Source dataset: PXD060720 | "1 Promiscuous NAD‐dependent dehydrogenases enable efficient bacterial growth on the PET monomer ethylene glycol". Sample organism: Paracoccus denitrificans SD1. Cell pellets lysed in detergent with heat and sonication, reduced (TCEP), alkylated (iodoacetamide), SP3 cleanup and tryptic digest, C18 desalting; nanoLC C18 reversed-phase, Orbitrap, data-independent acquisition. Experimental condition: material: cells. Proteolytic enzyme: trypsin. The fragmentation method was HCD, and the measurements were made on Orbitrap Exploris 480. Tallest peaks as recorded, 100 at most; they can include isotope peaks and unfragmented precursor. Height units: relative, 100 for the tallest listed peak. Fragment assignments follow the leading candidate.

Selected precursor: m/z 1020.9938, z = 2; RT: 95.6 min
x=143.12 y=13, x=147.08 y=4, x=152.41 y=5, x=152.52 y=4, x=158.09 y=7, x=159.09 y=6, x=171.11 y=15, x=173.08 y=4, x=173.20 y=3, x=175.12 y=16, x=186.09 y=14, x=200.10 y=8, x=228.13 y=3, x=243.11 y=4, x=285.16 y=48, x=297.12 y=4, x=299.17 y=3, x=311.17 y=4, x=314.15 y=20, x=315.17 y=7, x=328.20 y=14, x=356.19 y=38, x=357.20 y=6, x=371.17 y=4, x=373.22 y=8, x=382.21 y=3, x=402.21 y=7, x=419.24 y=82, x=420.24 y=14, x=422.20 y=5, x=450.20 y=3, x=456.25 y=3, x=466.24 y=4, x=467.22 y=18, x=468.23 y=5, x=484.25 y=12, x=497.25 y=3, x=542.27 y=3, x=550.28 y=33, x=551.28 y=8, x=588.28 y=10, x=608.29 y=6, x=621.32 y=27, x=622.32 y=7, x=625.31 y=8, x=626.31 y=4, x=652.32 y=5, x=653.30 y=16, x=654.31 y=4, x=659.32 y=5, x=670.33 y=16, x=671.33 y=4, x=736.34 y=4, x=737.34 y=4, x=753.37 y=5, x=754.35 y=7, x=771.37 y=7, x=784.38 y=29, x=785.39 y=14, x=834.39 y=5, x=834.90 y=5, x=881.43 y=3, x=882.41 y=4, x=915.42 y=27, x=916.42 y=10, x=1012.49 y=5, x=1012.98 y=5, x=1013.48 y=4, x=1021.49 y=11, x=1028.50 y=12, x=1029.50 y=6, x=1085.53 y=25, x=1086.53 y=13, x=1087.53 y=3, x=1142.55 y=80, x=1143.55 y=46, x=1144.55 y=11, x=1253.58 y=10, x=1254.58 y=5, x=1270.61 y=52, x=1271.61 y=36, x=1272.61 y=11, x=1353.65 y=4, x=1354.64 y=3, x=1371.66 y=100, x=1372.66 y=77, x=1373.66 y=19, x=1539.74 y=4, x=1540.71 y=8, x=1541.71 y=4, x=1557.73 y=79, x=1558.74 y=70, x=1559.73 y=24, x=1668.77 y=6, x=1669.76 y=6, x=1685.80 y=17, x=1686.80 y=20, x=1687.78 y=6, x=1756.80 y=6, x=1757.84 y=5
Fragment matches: 175.12 = y1 | 419.24 = y3 | 550.28 = y4 | 621.32 = y5 | 784.38 = y6 | 915.42 = y7 | 1028.50 = y8 | 1085.53 = y9 | 1142.55 = y10 | 1270.61 = y11 | 1371.66 = y12 | 1557.73 = y13 | 1685.80 = y14 | 171.11 = b2 | 285.16 = b3 | 356.19 = b4 | 484.25 = b5 | 670.33 = b6 | 158.09 = y1-NH3 | 402.21 = y3-NH3 | 1253.58 = y11-NH3 | 1353.65 = y12-H2O | 1540.71 = y13-NH3 | 1668.77 = y14-NH3 | 834.39 = y14-H2O 2+ | 466.24 = b5-H2O | 467.22 = b5-NH3 | 652.32 = b6-H2O | 653.30 = b6-NH3 | 753.37 = b7-H2O | 754.35 = b7-NH3 | 881.43 = b8-H2O | 882.41 = b8-NH3 | 143.12 = a2 | 328.20 = a4 | 456.25 = a5 | 186.09 = internal NA | 200.10 = internal AQ | 228.13 = internal LN | 243.11 = internal QGG | 299.17 = internal LNA | 314.15 = internal NAQ | 159.09 = W immonium | 357.20 = b4 isotope | 420.24 = y3 isotope | 468.23 = b5-NH3 isotope | 551.28 = y4 isotope | 622.32 = y5 isotope | 654.31 = b6-NH3 isotope | 671.33 = b6 isotope | 785.39 = y6 isotope | 834.90 = y14-H2O 2+ isotope | 916.42 = y7 isotope | 1029.50 = y8 isotope | 1086.53 = y9 isotope | 1087.53 = y9 2nd isotope | 1143.55 = y10 isotope | 1144.55 = y10 2nd isotope | 1254.58 = y11-NH3 isotope | 1271.61 = y11 isotope | 1272.61 = y11 2nd isotope | 1372.66 = y12 isotope | 1373.66 = y12 2nd isotope | 1541.71 = y13-NH3 isotope | 1558.74 = y13 isotope | 1559.73 = y13 2nd isotope | 1669.76 = y14-NH3 isotope | 1686.80 = y14 isotope
Shortlist:
  GLNAQWTQGGLMYAMPFR (99%)
Mods: none; Elemental formula: C92H137N25O24S2; Calculated monoisotopic mass: 2039.9710 Da; Precursor error: +1.0 ppm; Intensity explained: 89%; Organism: Paracoccus denitrificans; Observed mass: 2039.973 Da; Order not fixed by the main ion series: G1-L2, P16-F17